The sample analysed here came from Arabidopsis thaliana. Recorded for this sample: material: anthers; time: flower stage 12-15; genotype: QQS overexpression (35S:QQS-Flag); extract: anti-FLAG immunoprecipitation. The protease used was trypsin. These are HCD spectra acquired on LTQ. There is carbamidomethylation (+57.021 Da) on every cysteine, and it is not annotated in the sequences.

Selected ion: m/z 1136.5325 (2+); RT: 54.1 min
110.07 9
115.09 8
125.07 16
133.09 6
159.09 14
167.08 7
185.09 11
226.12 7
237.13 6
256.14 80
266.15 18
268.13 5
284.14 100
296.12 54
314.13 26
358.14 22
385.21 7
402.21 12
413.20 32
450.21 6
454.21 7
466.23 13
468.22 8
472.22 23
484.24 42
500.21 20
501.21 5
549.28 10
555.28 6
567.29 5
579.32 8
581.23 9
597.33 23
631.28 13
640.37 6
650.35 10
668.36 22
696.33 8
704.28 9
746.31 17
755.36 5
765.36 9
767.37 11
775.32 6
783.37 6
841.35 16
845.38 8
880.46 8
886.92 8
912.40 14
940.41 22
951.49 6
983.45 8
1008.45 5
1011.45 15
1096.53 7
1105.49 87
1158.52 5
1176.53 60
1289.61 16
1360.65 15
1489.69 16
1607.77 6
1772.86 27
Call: DTPWPSVEAIAPYVDNDHVF
Confidence in the match: 99%
Molecular formula: C105H146N24O33
Backbone bonds with an ion: 12 of 19
Observed mass: 2271.050 Da
Specificity: one end was not made by the enzyme
Order not fixed by the main ion series: D1-P3, P5-V7, N16-D17, H18-F20
Annotation: {"402.21": "y3", "631.28": "y5", "746.31": "y6", "845.38": "y7", "1008.45": "y8", "1105.49": "y9", "1176.53": "y10", "1289.61": "y11", "1360.65": "y12", "1489.69": "y13", "1772.86": "y16", "886.92": "y16(2+)", "314.13": "b3", "500.21": "b4", "783.37": "b7", "912.40": "b8", "983.45": "b9", "1096.53": "b10", "1158.52": "y10-H2O", "296.12": "b3-H2O", "765.36": "b7-H2O", "472.22": "a4", "167.08": "PS-H2O internal", "185.09": "PS internal", "237.13": "HV internal", "256.14": "PW-CO internal", "284.14": "PW internal", "385.21": "EAIA internal", "413.20": "PSVE internal", "468.22": "PWPS internal", "484.24": "PSVEA internal", "567.29": "PWPSV internal", "696.33": "PWPSVE internal", "704.28": "PYVDND internal", "110.07": "immonium H", "159.09": "immonium W"}